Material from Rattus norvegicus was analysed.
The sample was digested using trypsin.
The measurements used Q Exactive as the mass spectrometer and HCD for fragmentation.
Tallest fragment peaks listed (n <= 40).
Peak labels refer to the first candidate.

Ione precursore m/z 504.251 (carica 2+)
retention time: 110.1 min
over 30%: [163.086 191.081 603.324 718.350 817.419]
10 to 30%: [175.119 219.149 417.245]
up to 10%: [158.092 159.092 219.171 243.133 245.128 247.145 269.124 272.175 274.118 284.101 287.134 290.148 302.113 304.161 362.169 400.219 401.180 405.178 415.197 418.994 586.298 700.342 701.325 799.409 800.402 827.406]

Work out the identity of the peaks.
175.119 (y1 +R) | 603.324 (y5) | 718.350 (y6 +D) | 817.419 (y7 +V) | 191.081 (b1 +(carb)-F) | 290.148 (b2 +V) | 405.178 (b3 +D) | 158.092 (y1-NH3) | 586.298 (y5-NH3) | 700.342 (y6-H2O) | 799.409 (y7-H2O) | 800.402 (y7-NH3) | 701.325 (b6-H2O) | 163.086 (a1)

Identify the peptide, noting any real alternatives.
(carb)-FVDLSNNR (90%)

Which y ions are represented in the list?
y1, y5, y6 and y7.